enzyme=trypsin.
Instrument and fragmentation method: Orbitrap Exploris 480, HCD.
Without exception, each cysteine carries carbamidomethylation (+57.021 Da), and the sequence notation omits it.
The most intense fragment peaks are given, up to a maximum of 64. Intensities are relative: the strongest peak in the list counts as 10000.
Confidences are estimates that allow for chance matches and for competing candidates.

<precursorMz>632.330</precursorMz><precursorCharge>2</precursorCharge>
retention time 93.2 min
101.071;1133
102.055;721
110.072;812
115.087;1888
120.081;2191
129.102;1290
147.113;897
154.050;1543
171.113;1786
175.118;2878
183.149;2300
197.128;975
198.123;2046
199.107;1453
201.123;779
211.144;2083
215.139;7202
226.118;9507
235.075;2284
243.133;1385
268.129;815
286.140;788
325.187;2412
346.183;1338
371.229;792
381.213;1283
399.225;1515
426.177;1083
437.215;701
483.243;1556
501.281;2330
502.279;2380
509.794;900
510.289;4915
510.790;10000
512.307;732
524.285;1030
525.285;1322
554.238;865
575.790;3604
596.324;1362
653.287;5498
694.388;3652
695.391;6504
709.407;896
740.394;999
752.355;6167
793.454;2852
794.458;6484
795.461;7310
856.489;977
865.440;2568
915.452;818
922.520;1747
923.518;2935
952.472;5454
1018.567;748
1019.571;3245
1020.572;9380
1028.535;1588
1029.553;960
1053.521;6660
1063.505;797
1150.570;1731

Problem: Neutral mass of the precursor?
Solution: Multiplying (m/z − 1.00728) by 2 gives a neutral mass of 1262.645 Da.

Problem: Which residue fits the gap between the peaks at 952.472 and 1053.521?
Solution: A residue mass of 101.048, that of threonine (T), matches the observed gap of 101.049.

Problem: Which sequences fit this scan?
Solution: LPTSLVSEFDR (99%)

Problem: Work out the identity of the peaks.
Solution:
mz,ion
102.06,imm E
120.08,imm F
175.12,y_1
183.15,a_2
211.14,b_2
268.13,internal PTS-H2O
286.14,internal PTS
371.23,a_4
381.21,b_4-H2O
399.23,b_4
437.22,y_3
512.31,b_5
575.79,y_10^2+
653.29,y_5
752.36,y_6
865.44,y_7
952.47,y_8
1053.52,y_9
1150.57,y_10
Another precursor seems to contribute: EIPQVGLTTFR (2+, m/z 630.85): b_2 243.13, y_4 524.29, y_6 694.39, y_7 793.45, y_9 1018.57